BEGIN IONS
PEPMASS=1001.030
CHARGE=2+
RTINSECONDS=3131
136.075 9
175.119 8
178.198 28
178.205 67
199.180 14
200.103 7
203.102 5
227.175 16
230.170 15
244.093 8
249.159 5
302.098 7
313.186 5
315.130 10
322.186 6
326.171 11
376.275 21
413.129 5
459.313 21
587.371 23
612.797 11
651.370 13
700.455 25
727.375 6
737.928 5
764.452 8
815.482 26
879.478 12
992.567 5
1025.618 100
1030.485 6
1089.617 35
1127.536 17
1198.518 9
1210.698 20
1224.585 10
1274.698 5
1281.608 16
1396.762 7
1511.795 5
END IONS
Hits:
1. ILAQDGEGQPIDIQM(ox)K(tmt), probability 99%
Modifications: oxidation on M15 and a TMT 6/10/11-plex tag on K16
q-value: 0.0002
Annotation:
199.180  a2
227.175  b2
230.170  intact tag
244.093  internal GEG
302.098  internal DGE
313.186  internal LAQ
315.130  internal AQD
326.171  internal PID
376.275  y1
459.313  y2-CH4SO
587.371  y3-CH4SO
651.370  y3
700.455  y4-CH4SO
764.452  y4
815.482  y5-CH4SO
879.478  y5
992.567  y6
1025.618  y7-CH4SO
1089.617  y7
1210.698  y9-CH4SO
1274.698  y9
1396.762  y11-CH4SO
1511.795  y12-CH4SO

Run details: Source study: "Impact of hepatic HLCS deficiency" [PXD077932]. organism=Mus musculus. Recorded for this sample: run type: fraction series; material: liver; genotype: Hlcs floxed; time: 24 h fasted; tmt mix: eGFP-injected control and iCre-injected Hlcs liver knockout; fraction: 20. The digestion used trypsin. Acquisition: HCD on Orbitrap Fusion Lumos.